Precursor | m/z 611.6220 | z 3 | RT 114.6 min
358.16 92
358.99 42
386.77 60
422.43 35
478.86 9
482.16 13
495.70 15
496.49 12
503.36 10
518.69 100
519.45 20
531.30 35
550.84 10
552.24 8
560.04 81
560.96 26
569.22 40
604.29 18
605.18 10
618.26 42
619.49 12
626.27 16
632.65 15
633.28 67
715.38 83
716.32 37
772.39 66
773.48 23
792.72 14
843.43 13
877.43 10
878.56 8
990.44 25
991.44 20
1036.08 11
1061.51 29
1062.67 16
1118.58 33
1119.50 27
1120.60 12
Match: GPP(+15.99)GP(+15.99)MGPPGLAGPP(+15.99)GESGR, probability 0.15; GP(+15.99)P(+15.99)GPMGPPGLAGPP(+15.99)GESGR, probability 0.15
Positional isomers that this scan does not fully resolve.
Observed mass: 1831.844 Da
Assigned peaks (first sequence):
- y7^2+, 358.16
- y8^2+, 386.77
- y9^2+, 422.43
- y10^2+, 478.86
- b11^2+, 495.70
- b12^2+, 531.30
- b13-18^2+, 550.84
- b13^2+, 560.04
- b6, 569.22
- y13^2+, 604.29
- y6, 618.26
- b7, 626.27
- y14^2+, 633.28
- y7, 715.38
- y7 13C, 716.32
- y8, 772.39
- y8 13C, 773.48
- y9, 843.43
- b10, 877.43
- b11, 990.44
- b11 13C, 991.44
- b12, 1061.51
- b12 13C, 1062.67
- b13, 1118.58
- b13 13C, 1119.50

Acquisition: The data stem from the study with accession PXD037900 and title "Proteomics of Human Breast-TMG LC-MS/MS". Sample conditions: organism: Homo sapiens; material: decellularized breast tissue extracellular matrix; method: nanoLC-MS/MS, LTQ-Orbitrap Elite. Digest: trypsin. Fragmentation was carried out by CID. MS2 resolution: low (0.5 m/z tolerance).